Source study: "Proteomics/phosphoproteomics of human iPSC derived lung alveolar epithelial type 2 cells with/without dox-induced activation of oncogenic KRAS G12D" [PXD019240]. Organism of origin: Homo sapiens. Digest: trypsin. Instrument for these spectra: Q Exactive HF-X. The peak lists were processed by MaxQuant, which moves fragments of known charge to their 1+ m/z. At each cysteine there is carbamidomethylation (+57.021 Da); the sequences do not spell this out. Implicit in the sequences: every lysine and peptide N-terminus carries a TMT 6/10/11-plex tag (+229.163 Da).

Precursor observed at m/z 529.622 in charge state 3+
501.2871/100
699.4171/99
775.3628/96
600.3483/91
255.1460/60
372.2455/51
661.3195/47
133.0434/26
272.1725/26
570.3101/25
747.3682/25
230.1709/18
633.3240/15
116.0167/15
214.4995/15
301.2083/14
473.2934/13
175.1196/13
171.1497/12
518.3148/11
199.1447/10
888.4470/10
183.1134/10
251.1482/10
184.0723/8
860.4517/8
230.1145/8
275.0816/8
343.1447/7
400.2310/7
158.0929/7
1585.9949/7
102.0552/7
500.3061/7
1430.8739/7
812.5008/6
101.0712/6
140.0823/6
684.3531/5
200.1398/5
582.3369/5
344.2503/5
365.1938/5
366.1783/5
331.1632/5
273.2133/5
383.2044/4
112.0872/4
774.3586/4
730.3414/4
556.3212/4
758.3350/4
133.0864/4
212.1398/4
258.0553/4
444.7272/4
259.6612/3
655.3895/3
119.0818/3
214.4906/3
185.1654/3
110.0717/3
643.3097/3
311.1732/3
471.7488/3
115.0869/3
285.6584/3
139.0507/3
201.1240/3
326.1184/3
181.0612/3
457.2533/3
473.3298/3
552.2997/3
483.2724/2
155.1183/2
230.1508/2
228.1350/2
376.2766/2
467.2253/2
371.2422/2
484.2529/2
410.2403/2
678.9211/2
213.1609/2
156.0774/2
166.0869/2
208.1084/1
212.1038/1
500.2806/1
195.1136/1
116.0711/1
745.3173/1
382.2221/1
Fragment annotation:
m/z 175.1196: y1
m/z 272.1725: y2
m/z 400.2310: y3
m/z 600.3483: y5
m/z 699.4171: y6
m/z 812.5008: y7
m/z 301.2083: b1
m/z 372.2455: b2
m/z 501.2871: b3
m/z 661.3195: b4
m/z 775.3628: b5
m/z 888.4470: b6
m/z 158.0929: y1-17
m/z 255.1460: y2-17
m/z 382.2221: y3-18
m/z 383.2044: y3-17
m/z 483.2724: y4-18
m/z 484.2529: y4-17
m/z 582.3369: y5-18
m/z 643.3097: b4-18
m/z 758.3350: b5-17
m/z 273.2133: a1
m/z 344.2503: a2
m/z 473.2934: a3
m/z 633.3240: a4
m/z 747.3682: a5
m/z 860.4517: a6
m/z 171.1497: int VV-28
m/z 183.1134: int VT-18
m/z 185.1654: int IV-28
m/z 199.1447: int VV
m/z 200.1398: int NI-28
m/z 201.1240: int VT
m/z 212.1038: int TQ-18
m/z 213.1609: int IV
m/z 228.1350: int NI
m/z 230.1145: int TQ
m/z 275.0816: int CN
m/z 101.0712: imm(Q)
m/z 102.0552: imm(E)
m/z 112.0872: imm(R-17)
m/z 133.0434: imm(C(cam))
m/z 230.1709: tag ion
Candidate peptides:
1) AAECNIVVTQPR (99%)
Modifications: only the fixed ones | Elemental formula: C64[13C]4H116N19[15N]O21S | Matched intensity: 79% | Cleavages seen: 10 of 11 | Protein: ATP-dependent RNA helicase A (DHX9, Q08211) | Species: Homo sapiens | Order not shown by the fragments: V8-T9